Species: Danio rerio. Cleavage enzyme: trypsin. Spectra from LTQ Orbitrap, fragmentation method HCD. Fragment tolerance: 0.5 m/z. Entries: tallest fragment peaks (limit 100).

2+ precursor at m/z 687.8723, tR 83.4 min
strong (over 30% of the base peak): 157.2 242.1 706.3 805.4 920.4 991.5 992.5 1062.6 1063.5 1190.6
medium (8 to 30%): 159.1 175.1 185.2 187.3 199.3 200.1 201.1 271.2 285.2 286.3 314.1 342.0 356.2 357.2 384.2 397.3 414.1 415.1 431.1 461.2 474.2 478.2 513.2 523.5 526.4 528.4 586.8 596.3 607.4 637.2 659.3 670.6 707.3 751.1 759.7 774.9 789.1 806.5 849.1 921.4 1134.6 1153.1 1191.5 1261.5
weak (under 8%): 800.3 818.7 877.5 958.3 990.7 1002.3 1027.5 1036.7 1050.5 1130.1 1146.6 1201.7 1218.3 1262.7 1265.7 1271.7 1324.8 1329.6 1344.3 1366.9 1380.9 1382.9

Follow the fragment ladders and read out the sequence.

The neutral mass of the precursor (m/z 687.8723, 2+) is 1373.730 Da.

Stepping through the y ions from the C-terminus, beginning from water plus a proton (19.018):
y1 175.1: +156.1 = R
y ion 478.2: +303.1 = a gap consistent with F + R, or M(+15.99) + R
y ion 607.4: +129.2 = E
y ion 706.3: +98.9 = V
y ion 805.4: +99.1 = V
y ion 920.4: +115.0 = D
y ion 991.5: +71.1 = A
y ion 1062.6: +71.1 = A
y ion 1190.6: +128.0 = a gap consistent with K/Q, or A + G
y ion 1261.5: +70.9 = A
Mass difference, last y ion to MH+: 113.2 = L/I

b series, N-terminal residue first, counted from a proton (1.007):
b2 185.2: +184.2 = a gap consistent with A + L/I, or P + S
b3 242.1: +56.9 = G
b5 384.2: +142.1 = possibly A + A

Given the precursor mass, the b ion at 242.1 and the y ion at 1062.6 break bonds that are 71.0 apart: A

These singly charged ions give only part of the sequence: LAGAAADVVE<gap 303.1>R. Read L as L or I.

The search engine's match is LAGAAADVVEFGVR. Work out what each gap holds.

303.1 = FGV (calculated 303.158)
Total: 1373.730 Da calculated, 1373.730 Da from the precursor.

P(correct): 0.99
Marked peaks:
* 157.2 = a2
* 175.1 = y1
* 185.2 = b2
* 242.1 = b3
* 285.2 = a4
* 314.1 = y3-NH3
* 356.2 = a5
* 384.2 = b5
* 461.2 = y4-NH3 or y8++
* 478.2 = y4
* 596.3 = y12++
* 607.4 = y5
* 706.3 = y6
* 707.3 = y6 isotope
* 805.4 = y7
* 806.5 = y7 isotope
* 920.4 = y8
* 921.4 = y8 isotope
* 991.5 = y9
* 992.5 = y9 isotope
* 1062.6 = y10
* 1063.5 = y10 isotope
* 1190.6 = y12
* 1191.5 = y12 isotope
* 1261.5 = y13
* 1262.7 = y13 isotope